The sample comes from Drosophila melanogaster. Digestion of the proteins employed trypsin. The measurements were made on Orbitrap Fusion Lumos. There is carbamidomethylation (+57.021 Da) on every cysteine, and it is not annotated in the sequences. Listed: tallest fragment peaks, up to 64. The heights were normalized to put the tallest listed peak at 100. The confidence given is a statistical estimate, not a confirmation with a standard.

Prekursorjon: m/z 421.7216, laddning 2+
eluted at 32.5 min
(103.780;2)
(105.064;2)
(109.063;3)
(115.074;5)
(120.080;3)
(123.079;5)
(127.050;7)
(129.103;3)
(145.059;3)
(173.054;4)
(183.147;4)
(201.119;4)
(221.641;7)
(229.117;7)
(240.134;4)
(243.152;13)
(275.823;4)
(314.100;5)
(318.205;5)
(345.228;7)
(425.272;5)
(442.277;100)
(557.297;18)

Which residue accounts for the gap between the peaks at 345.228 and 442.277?
The difference is 97.049, which corresponds to proline (P), residue mass 97.053.

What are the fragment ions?
a2 145.059 | b2 173.054 | y4^2 221.641 | DL internal 229.117 | y3 345.228 | y4 442.277 | y5 557.297

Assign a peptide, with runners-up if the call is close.
GDLDPLGR - 98%

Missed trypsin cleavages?
There are none.